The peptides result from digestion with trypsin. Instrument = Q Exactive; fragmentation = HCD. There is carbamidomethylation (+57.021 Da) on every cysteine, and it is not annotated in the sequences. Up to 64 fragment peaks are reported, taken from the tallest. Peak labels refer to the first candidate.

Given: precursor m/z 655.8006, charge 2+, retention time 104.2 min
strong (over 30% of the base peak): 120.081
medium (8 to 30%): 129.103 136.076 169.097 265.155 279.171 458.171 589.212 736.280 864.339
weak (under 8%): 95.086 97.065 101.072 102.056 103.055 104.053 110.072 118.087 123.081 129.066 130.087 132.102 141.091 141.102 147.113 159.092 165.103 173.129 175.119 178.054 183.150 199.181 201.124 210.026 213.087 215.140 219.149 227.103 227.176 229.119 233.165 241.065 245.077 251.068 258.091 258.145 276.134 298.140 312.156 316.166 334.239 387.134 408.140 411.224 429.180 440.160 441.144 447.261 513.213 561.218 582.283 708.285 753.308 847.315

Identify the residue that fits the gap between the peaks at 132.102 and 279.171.
A difference of 147.069 is observed; it matches phenylalanine (F), residue mass 147.068.

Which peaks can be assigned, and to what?
y1 at 132.10, y2 at 279.17, y4 at 447.26, b2 at 258.09, b3 at 387.13, b4 at 458.17, b5 at 589.21, b6 at 736.28, b7 at 864.34, b4-18 at 440.16, b7-17 at 847.32, a5 at 561.22, a6 at 708.29, PA-28 internal at 141.10, PA internal at 169.10, PE internal at 227.10, FQ internal at 276.13, PEA internal at 298.14, PAF internal at 316.17, PEAM internal at 429.18, Q immonium at 101.07, E immonium at 102.06, M immonium at 104.05, F immonium at 120.08

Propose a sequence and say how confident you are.
CPEAMFQPAFL [near certain, 99%]

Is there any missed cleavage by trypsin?
It has none.